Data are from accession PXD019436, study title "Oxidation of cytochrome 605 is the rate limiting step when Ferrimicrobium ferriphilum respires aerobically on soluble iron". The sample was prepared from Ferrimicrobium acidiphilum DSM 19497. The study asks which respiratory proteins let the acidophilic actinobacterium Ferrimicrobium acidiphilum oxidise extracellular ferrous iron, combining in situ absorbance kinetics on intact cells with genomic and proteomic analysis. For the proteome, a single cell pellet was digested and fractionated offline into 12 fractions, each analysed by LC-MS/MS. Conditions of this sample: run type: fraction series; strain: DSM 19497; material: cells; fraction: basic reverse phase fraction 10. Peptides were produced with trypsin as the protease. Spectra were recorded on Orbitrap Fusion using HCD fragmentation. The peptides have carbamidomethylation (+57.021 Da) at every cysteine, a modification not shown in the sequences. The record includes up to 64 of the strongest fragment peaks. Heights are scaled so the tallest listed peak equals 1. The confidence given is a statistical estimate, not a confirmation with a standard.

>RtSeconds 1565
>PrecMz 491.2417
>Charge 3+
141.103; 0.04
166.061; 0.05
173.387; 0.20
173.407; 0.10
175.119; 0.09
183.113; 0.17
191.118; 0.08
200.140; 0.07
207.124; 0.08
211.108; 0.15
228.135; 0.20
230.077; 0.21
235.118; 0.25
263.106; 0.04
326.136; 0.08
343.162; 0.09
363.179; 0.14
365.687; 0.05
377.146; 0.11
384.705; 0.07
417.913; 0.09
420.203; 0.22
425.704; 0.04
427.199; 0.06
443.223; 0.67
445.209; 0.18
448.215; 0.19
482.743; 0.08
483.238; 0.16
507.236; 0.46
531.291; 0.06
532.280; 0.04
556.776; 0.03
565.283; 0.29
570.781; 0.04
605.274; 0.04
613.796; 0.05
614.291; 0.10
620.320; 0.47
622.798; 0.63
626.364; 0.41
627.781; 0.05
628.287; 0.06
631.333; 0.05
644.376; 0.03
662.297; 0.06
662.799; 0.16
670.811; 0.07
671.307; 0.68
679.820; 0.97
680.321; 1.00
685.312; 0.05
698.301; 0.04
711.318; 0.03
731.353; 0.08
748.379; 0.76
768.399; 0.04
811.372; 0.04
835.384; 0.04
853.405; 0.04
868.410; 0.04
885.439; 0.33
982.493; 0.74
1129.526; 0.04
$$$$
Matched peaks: {"y1": 175.12, "y3": 363.18, "y4": 420.20, "y5": 507.24, "y6": 620.32, "y7": 748.38, "y8": 885.44, "y8++": 443.22, "y9": 982.49, "y10++": 565.28, "y11++": 622.80, "y12++": 679.82, "b2": 228.14, "b3": 343.16, "y7-NH3": 731.35, "y7-H2O++": 365.69, "y8-NH3": 868.41, "y9-H2O++": 482.74, "y11-H2O++": 613.80, "y12-H2O++": 670.81, "y12-NH3++": 671.31, "b2-NH3": 211.11, "b3-NH3": 326.14, "a2": 200.14, "internal-PH-CO": 207.12, "internal-ND": 230.08, "internal-PH": 235.12, "internal-NDF": 377.15, "y12++ M+1": 680.32}
Possible sequences: {"LNDFPHQLSGGMR": "99%"}
Monoisotopic mass: 1470.7038 Da | Error: -0.3 ppm | Intensity explained: 75% | Backbone bonds with an ion: 11 of 12 | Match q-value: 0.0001 | Protein match: Glutathione import ATP-binding protein GsiA (gsiA1, A0A0D8FYT6) | Residues: 148-160 | Species: Ferrimicrobium acidiphilum